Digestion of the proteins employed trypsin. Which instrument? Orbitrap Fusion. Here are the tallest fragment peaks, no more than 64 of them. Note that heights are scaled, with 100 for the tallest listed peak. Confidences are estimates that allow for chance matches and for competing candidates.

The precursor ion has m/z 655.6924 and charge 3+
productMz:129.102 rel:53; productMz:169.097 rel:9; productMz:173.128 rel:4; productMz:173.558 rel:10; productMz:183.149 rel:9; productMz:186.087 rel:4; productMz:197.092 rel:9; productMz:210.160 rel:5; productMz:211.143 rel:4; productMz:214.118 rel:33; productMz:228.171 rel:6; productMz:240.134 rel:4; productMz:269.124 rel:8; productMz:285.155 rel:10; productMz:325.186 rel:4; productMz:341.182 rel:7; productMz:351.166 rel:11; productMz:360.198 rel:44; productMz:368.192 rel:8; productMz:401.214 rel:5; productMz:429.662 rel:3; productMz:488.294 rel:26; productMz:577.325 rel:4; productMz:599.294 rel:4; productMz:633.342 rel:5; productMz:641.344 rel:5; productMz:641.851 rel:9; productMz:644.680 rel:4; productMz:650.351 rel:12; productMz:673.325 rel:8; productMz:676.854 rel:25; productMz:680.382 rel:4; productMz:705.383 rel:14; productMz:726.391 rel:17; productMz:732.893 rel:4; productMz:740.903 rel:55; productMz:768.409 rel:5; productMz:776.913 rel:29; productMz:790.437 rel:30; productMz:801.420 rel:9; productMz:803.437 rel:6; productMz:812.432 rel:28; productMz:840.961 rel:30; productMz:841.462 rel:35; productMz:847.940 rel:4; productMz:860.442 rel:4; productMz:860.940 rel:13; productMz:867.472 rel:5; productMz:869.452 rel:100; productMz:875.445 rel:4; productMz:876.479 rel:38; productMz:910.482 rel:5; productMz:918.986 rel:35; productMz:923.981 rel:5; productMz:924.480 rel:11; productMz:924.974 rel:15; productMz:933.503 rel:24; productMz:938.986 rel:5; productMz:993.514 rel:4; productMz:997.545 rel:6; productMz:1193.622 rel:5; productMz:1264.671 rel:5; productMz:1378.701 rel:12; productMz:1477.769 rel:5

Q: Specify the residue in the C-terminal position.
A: Lysine [K].

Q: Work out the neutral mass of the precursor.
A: 1964.055 Da, obtained as 3 × (m/z − 1.00728).

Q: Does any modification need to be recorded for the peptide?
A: No modification to report.

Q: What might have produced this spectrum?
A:
* VNATVAQQRPVPTDQGRK, 99%

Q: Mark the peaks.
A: 488.294 y4; 801.420 y7; 401.214 y7^2; 997.545 y9; 577.325 y10^2; 705.383 y12^2; 740.903 y13^2; 790.437 y14^2; 840.961 y15^2; 876.479 y16^2; 933.503 y17^2; 214.118 b2; 285.155 b3; 812.432 b8; 1477.769 b14; 129.102 y1-H2O; 1264.671 y11-NH3; 867.472 y16-H2O^2; 197.092 b2-NH3; 368.192 b4-H2O; 186.087 internal-NA; 841.462 y15^2 M+1